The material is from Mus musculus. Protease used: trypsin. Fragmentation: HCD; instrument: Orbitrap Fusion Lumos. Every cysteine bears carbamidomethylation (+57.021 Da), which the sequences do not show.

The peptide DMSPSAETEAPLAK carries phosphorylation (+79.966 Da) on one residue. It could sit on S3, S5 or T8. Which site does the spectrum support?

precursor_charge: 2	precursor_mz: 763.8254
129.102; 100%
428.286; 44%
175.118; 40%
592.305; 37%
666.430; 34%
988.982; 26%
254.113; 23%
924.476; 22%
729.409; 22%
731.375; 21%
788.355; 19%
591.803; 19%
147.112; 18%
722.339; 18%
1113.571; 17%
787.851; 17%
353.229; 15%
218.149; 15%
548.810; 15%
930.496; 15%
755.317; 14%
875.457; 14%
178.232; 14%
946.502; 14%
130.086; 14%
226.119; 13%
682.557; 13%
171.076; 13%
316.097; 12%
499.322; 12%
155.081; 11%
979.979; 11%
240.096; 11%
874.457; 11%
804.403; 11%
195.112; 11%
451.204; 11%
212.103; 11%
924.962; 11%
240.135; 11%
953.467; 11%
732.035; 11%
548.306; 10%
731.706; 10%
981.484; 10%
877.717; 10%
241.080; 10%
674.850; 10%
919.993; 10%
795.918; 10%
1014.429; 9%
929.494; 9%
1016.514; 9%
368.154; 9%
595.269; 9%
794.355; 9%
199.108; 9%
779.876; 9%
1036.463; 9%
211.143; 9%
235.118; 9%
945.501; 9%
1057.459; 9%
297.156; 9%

The site turns out to be S3: DMS[Phospho]PSAETEAPLAK. Judged by y10 at 1016.514 and y11 at 1113.571, the fit is to S3 and not to S5. A modification at S3 accounts for y7 at 729.409, y9 at 929.494 and y11 at 1113.571, whereas one at T8 does not.

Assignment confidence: confident
Fragment ions:
147.112 → y1
218.149 → y2
428.286 → y4
499.322 → y5
729.409 → y7
929.494 → y9
1016.514 → y10
1113.571 → y11
129.102 → y1-H2O
130.086 → y1-NH3
591.803 → y12-H3PO4(2+)
316.097 → b3-H3PO4
755.317 → precursor-NH3(2+)